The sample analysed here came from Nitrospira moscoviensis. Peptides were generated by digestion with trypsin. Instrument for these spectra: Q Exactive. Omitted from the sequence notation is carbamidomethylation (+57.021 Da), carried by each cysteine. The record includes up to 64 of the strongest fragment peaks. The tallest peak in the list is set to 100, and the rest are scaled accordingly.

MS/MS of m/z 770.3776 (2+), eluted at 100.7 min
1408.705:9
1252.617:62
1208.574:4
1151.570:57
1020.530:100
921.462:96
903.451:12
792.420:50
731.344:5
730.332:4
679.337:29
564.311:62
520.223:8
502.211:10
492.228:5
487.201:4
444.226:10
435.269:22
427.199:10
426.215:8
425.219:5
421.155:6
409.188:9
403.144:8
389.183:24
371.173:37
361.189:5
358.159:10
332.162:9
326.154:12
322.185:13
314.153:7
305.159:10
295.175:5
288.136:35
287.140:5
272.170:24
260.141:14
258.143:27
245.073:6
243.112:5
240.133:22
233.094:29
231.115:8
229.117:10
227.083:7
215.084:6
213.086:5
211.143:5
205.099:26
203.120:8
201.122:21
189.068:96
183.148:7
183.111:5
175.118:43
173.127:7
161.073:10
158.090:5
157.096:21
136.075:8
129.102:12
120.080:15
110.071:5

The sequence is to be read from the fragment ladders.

The precursor at m/z 770.3776 with charge 2+ has a neutral mass of 1538.741 Da.

y series, read from the C-terminus, beginning at water plus a proton (19.018):
y1 175.118: +156.100 = R
y2 322.185: +147.067 = F
y3 435.269: +113.084 = L/I
y4 564.311: +129.042 = E
y5 679.337: +115.026 = D
y6 792.420: +113.083 = L/I
y7 921.462: +129.042 = E
y8 1020.530: +99.068 = V
y9 1151.570: +131.040 = M
y10 1252.617: +101.047 = T
y 1408.705: +156.088 = a gap consistent with R, or G + V
From the last y ion to the whole peptide (MH+): 131.04 = M

b ladder, read from the N-terminal end, beginning with a proton (1.007):
b2 189.068: +188.061 = a gap consistent with G + M, or S + T
b3 288.136: +99.068 = V
b4 389.183: +101.047 = T
b5 520.223: +131.040 = M

From b 189.068, y 1408.705 and the neutral mass: 57.02 = G

This spectrum was matched to MGVTMVELDELFR, which has a computed mass of 1538.747 Da. The mass differences alone cannot distinguish L from I.

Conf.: 99%
Fragment assignments: immonium F 120.080 | internal GV-CO 129.102 | internal GV 157.096 | y1-NH3 158.090 | a2 161.073 | internal VT-CO 173.127 | y1 175.118 | internal VT-H2O 183.111 | b2 189.068 | internal VT 201.122 | internal MV-CO 203.120 | internal TM-CO 205.099 | internal TM-H2O 215.084 | internal VE 229.117 | internal MV 231.115 | internal TM 233.094 | internal GVT-H2O 240.133 | internal DE 245.073 | internal GVT 258.143 | a3 260.141 | b3 288.136 | y2-NH3 305.159 | internal VTM-H2O 314.153 | y2 322.185 | internal VTM 332.162 | internal ELD 358.159 | a4 361.189 | b4-H2O 371.173 | b4 389.183 | y3 435.269 | internal ELDE 487.201 | a5 492.228 | b5-H2O 502.211 | b5 520.223 | y4 564.311 | y5 679.337 | y6 792.420 | y7-H2O 903.451 | y7 921.462 | y8 1020.530 | y9 1151.570 | y10 1252.617 | y12 1408.705